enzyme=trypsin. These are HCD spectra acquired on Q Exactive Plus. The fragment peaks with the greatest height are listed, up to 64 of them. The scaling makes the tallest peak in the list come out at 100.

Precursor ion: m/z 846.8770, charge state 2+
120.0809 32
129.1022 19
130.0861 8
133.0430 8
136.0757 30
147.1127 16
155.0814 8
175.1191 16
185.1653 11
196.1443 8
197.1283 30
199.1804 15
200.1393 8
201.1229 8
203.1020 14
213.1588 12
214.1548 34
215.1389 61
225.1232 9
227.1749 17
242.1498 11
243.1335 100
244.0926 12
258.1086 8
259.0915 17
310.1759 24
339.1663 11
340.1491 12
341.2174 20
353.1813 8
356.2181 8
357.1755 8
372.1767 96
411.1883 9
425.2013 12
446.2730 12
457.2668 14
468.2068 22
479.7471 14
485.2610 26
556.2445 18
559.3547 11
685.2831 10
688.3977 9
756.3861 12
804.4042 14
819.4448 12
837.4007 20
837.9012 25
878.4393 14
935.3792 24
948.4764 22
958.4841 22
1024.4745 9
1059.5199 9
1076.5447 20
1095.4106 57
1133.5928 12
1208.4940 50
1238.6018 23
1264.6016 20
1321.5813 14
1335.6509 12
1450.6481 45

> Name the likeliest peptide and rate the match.
IEEIIC[Carbamidomethyl]SYEMDYK
Posterior probability: 0.99

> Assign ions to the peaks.
b2 = 243.1335, b3 = 372.1767, a2 = 215.1389, y8 = 1095.4106, y9 = 1208.4940, immonium Y = 136.0757, b4 = 485.2610, y7 = 935.3792, y2 = 310.1759, y1-H2O = 129.1022, y4 = 556.2445, internal-EE = 259.0915, internal-II = 227.1749, y1 = 147.1127, internal-II-CO = 199.1804, y10 = 1321.5813, a4 = 457.2668, y3 = 425.2013, y5 = 685.2831, b2-H2O = 225.1232, internal-EII = 356.2181, y1-NH3 = 130.0861, immonium C(cam) = 133.0430

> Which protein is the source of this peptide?
Methionine aminopeptidase 2 (GL50803_0086600, A0A644F510, Giardia intestinalis), residues 214 to 226.